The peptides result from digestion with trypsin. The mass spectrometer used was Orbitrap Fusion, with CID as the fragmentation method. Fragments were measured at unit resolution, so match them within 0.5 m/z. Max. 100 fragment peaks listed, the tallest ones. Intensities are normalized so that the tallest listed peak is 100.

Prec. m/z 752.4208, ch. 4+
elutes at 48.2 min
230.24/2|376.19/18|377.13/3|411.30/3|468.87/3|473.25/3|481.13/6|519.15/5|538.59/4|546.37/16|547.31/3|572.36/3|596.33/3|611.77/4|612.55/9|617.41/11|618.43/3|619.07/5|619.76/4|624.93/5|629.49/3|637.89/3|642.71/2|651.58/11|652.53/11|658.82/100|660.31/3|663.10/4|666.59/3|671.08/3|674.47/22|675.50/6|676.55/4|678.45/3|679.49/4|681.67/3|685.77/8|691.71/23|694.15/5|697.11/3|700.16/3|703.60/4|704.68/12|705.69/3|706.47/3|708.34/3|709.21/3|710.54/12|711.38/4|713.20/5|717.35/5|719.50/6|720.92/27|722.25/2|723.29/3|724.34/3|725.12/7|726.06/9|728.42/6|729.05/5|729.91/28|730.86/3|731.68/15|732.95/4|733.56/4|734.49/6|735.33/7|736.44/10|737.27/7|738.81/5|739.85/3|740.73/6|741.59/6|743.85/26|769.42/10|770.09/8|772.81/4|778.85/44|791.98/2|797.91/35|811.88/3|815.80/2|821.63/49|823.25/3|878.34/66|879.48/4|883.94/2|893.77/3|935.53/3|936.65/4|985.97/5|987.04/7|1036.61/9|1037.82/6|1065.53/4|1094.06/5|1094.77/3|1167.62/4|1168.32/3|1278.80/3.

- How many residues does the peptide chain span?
  A total of 23 residues.

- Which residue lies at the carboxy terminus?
  Lysine (K)

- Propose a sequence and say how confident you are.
  [+229.1629]-GQHEPSK[+229.1629]PPPAGETVTGGFGAK[+42.0106]K[+229.1629]
Match probability: 0.99
Close rivals: none close

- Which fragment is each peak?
  376.19 y1; 377.13 y1 iso1; 546.37 y2; 547.31 y2 iso1; 617.41 y3; 618.43 y3 iso1; 674.47 y4; 675.50 y4 iso1; 691.71 b16^3; 710.54 b17^3; 743.85 y18^3; 778.85 b19^3; 797.91 b20^3; 821.63 y5 or b12^2; 878.34 y6; 879.48 y6 iso1; 935.53 y7; 1036.61 y8

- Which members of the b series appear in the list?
  b16, b17, b19 and b20.